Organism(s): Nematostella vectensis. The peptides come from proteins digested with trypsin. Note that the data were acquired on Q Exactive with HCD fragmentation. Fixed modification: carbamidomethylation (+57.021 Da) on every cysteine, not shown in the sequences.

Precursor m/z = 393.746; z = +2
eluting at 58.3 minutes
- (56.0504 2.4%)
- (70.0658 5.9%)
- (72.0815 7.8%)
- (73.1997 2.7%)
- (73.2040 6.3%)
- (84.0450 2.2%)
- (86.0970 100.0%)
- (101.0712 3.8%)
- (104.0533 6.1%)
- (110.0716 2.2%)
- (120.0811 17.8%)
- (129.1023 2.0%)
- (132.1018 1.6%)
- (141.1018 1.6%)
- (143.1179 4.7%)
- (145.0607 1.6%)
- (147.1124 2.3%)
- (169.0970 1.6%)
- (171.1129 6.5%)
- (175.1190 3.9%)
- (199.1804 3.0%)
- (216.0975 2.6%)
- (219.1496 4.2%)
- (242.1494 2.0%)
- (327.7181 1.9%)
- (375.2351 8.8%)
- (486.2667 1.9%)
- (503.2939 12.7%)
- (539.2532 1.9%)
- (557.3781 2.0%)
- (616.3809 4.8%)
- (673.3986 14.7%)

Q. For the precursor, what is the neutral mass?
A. 785.477 Da [(m/z − 1.00728) × 2].

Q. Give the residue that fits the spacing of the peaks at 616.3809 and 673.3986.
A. Gap of 57.0177 observed, consistent with residue mass 57.0215 for glycine (G).

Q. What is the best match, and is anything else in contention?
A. LGLQSIR (secure, 99%)

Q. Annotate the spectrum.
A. 175.1190 = y1, 375.2351 = y3, 503.2939 = y4, 616.3809 = y5, 673.3986 = y6, 171.1129 = b2, 486.2667 = y4-NH3, 143.1179 = a2, 216.0975 = int. QS, 242.1494 = int. LQ, 84.0450 = imm(Q-NH3), 86.0970 = imm(L/I), 101.0712 = imm(Q)

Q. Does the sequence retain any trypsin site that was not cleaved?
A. None.